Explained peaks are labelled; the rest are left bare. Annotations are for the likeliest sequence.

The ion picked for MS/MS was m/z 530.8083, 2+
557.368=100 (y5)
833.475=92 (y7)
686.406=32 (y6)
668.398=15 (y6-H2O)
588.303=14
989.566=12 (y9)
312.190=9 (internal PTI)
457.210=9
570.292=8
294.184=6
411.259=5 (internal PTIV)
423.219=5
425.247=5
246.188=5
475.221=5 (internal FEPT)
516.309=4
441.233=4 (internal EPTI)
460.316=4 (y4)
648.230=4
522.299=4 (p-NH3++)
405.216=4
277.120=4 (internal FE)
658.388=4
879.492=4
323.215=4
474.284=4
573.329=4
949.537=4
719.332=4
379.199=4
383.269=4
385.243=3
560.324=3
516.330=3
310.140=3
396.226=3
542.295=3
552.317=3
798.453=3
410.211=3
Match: AGVFEPTIVK - 0.99
Mods: none | Theoretical neutral mass: 1059.5964 Da | Precursor error: +5.3 ppm | Matched intensity: 69% | Bond coverage: 5 of 9 | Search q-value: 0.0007 | Source protein: T-complex protein 1 subunit alpha (TCP1, P17987)

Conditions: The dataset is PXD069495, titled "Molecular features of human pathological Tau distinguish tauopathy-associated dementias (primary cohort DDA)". Species sampled: Homo sapiens. Conditions of this sample: material: cerebral cortex; clinical group: Alzheimer disease; extract: sarkosyl-insoluble fraction. Cleavage enzyme: trypsin. MS used: timsTOF Pro.